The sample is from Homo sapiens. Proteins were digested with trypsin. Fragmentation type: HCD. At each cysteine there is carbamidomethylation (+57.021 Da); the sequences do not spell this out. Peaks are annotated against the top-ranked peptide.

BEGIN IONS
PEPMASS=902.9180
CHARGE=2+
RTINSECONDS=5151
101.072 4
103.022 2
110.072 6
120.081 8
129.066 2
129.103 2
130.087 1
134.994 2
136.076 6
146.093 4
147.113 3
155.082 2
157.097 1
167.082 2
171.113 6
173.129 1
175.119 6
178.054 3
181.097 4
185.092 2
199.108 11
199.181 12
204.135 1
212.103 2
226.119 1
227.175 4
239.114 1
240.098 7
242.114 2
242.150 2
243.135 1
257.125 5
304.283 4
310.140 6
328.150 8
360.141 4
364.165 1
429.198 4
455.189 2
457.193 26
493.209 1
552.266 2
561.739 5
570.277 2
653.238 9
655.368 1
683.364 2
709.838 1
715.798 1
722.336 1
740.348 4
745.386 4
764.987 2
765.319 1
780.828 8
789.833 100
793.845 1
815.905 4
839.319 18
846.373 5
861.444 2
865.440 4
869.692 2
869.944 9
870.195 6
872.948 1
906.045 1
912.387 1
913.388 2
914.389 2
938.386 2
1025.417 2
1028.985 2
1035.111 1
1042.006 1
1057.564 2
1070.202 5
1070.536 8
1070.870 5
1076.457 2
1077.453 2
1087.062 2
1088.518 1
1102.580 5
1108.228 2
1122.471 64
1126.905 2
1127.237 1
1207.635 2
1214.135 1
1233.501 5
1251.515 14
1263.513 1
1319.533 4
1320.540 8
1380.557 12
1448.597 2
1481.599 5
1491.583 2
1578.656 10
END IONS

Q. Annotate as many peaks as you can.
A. 129.103 is y1-H2O, 130.087 is y1-NH3, 147.113 is y1, 157.097 is int(PS-CO), 167.082 is int(PS-H2O), 171.113 is int(PT-CO), 181.097 is int(PT-H2O), 185.092 is int(PS), 199.108 is int(PT), 199.181 is a2, 204.135 is y2, 227.175 is b2, 310.140 is int(PTE-H2O), 328.150 is int(PTE), 360.141 is int(TEE), 364.165 is y3, 457.193 is int(PTEE), 493.209 is y4, 561.739 is y9^2, 653.238 is y5, 655.368 is a6, 683.364 is b6, 780.828 is y13-H2O^2, 789.833 is y13^2, 839.319 is y6, 846.373 is y14^2, 938.386 is y7, 1025.417 is y8, 1122.471 is y9, 1233.501 is y10-H2O, 1251.515 is y10, 1380.557 is y11, 1481.599 is y12, 1578.656 is y13

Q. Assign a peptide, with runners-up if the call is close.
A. LLPTEEPSVWCECGK [99%]